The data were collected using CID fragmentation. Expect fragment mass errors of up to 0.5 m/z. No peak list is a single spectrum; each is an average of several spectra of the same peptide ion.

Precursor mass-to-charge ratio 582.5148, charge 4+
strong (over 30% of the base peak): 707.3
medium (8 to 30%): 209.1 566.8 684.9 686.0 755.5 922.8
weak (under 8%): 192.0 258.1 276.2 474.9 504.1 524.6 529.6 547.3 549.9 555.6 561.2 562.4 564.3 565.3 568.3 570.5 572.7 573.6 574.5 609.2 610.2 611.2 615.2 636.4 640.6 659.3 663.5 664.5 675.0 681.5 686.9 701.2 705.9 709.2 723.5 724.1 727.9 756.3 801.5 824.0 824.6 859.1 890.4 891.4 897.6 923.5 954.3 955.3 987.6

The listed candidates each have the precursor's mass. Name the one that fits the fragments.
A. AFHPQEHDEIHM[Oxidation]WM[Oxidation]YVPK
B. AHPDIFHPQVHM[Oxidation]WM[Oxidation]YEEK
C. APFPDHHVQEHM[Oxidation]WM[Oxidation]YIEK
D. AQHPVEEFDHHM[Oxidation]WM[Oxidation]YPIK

The answer is B, AHPDIFHPQVHM[Oxidation]WM[Oxidation]YEEK. b and y ions matched to peaks: 2 for A, 17 for B, 3 for C and 4 for D.

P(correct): 0.98
Peak labels: 209.1 b2, 276.2 y2, 504.1 y11+++, 636.4 y14+++, 684.9 b16+++, 707.3 y10++ or y16+++, 755.5 y11++, 824.0 y12++